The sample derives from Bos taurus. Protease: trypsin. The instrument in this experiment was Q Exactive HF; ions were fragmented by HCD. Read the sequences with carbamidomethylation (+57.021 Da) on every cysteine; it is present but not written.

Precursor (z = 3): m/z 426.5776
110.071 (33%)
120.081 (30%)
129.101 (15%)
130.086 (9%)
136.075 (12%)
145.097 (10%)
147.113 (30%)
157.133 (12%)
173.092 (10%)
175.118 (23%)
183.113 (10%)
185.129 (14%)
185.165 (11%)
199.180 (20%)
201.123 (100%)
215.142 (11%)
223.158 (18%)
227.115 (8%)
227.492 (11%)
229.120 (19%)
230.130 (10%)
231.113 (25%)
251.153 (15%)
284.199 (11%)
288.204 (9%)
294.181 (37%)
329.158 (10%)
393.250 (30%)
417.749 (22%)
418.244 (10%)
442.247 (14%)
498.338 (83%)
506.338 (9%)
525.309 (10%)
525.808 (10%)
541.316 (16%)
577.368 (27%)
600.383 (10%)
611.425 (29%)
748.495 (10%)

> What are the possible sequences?
DLTAEHLPLLR - secure, 99%

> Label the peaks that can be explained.
110.071 [H immonium], 175.118 [y1], 201.123 [a2], 229.120 [b2], 288.204 [y2], 498.338 [y4], 525.309 [y9^2], 525.808 [y9^2 isotope], 611.425 [y5], 748.495 [y6]

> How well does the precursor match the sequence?
m/z calculated: 426.5786. Resulting error: -2.3 ppm.

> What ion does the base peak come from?
Ion a2 is the peak at m/z 201.123: the first 2 residues (DL), charge 1+, minus CO.

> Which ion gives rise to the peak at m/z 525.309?
The peak at m/z 525.309 is assigned to y9^2, which represents the last 9 residues (TAEHLPLLR), charge 2+.